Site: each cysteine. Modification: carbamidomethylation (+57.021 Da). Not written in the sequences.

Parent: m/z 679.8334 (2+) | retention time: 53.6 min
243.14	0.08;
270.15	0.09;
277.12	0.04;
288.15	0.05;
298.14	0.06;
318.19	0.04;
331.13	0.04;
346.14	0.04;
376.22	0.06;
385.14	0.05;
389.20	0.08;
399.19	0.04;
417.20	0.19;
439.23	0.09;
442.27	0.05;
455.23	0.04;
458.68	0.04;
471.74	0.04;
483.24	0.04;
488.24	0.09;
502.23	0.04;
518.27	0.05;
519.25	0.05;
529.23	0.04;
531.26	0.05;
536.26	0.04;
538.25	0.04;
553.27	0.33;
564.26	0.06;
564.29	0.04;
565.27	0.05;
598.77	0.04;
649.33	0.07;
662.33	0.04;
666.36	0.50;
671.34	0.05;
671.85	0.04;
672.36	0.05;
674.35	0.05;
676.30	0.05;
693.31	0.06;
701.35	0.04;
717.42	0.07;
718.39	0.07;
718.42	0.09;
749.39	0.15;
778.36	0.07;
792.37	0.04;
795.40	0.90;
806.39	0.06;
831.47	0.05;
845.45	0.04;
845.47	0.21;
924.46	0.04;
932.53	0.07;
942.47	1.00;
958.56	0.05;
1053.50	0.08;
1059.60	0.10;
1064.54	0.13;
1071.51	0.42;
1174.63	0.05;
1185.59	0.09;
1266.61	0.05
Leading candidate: SSLEFEINTYR, secure
Modified residues: none
Formula: C60H91N15O21
Monoisotopic mass: 1357.6514 Da
Explained intensity: 64%
Annotation:
243.14	0.08 internal LE;
270.15	0.09 b3-H2O;
277.12	0.04 internal EF;
288.15	0.05 b3;
298.14	0.06 unassigned;
318.19	0.04 unassigned;
331.13	0.04 unassigned;
346.14	0.04 unassigned;
376.22	0.06 unassigned;
385.14	0.05 unassigned;
389.20	0.08 y6-H2O^2+;
399.19	0.04 b4-H2O;
417.20	0.19 b4;
439.23	0.09 y3;
442.27	0.05 unassigned;
455.23	0.04 unassigned;
458.68	0.04 unassigned;
471.74	0.04 y7^2+;
483.24	0.04 unassigned;
488.24	0.09 unassigned;
502.23	0.04 unassigned;
518.27	0.05 unassigned;
519.25	0.05 internal LEFE;
529.23	0.04 unassigned;
531.26	0.05 unassigned;
536.26	0.04 y8^2+;
538.25	0.04 unassigned;
553.27	0.33 y4;
564.26	0.06 b5;
564.29	0.04 unassigned;
565.27	0.05 unassigned;
598.77	0.04 unassigned;
649.33	0.07 y5-NH3;
662.33	0.04 unassigned;
666.36	0.50 y5;
671.34	0.05 unassigned;
671.85	0.04 unassigned;
672.36	0.05 unassigned;
674.35	0.05 unassigned;
676.30	0.05 unassigned;
693.31	0.06 b6;
701.35	0.04 unassigned;
717.42	0.07 unassigned;
718.39	0.07 unassigned;
718.42	0.09 unassigned;
749.39	0.15 unassigned;
778.36	0.07 y6-NH3;
792.37	0.04 unassigned;
795.40	0.90 y6;
806.39	0.06 b7;
831.47	0.05 unassigned;
845.45	0.04 unassigned;
845.47	0.21 unassigned;
924.46	0.04 y7-H2O;
932.53	0.07 unassigned;
942.47	1.00 y7;
958.56	0.05 unassigned;
1053.50	0.08 y8-H2O;
1059.60	0.10 unassigned;
1064.54	0.13 unassigned;
1071.51	0.42 y8;
1174.63	0.05 unassigned;
1185.59	0.09 unassigned;
1266.61	0.05 unassigned

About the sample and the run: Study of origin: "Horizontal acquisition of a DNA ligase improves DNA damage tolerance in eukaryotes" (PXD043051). Sample species: Adineta vaga. Experimental condition: material: whole animal soluble protein extract. Enzymatic digestion was performed using trypsin. Which instrument? timsTOF Pro.